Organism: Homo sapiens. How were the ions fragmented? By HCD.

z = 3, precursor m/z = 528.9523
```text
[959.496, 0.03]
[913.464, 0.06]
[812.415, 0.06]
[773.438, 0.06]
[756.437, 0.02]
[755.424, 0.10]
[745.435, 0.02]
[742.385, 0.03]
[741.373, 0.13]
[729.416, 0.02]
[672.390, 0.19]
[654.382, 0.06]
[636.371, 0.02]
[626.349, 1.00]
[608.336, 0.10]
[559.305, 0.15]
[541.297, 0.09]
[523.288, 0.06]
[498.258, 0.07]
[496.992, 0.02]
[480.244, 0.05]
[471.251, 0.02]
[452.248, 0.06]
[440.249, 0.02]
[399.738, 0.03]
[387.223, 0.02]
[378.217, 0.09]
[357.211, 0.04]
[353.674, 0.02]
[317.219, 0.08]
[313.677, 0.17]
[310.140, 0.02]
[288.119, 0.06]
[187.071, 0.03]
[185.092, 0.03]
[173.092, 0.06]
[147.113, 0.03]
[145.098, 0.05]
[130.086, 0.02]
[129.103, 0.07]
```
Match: KEVTTLTADPPDGIK
Reliability: secure, 99%
Mods: none
Formula: C69H117N17O25
Theoretical neutral mass: 1583.8407 Da
Precursor mass error: -3.5 ppm
Share of listed intensity explained: 88%
Bonds covered: 8 of 14
Protein match: Ubiquitin-conjugating enzyme E2 S (UBE2S, Q16763)
Location: 18-32
Organism: Homo sapiens
Neutral mass: 1583.835 Da
Residues the ladder does not order: K1-V3, P10-D12, G13-I14
Assigned peaks: {"147.113": "y1", "317.219": "y3", "626.349": "y6", "313.677": "y6 2+", "741.373": "y7", "812.415": "y8", "913.464": "y9", "357.211": "b3", "559.305": "b5", "672.390": "b6", "773.438": "b7", "387.223": "b7 2+", "959.496": "b9", "129.103": "y1-H2O", "130.086": "y1-NH3", "608.336": "y6-H2O", "440.249": "b4-H2O", "541.297": "b5-H2O", "654.382": "b6-H2O", "755.424": "b7-H2O", "378.217": "b7-H2O 2+", "471.251": "b9-H2O 2+", "145.098": "internal-TA-CO", "173.092": "internal-TA", "187.071": "internal-AD", "288.119": "internal-TAD", "310.140": "internal-DPP", "480.244": "internal-PPDGI"}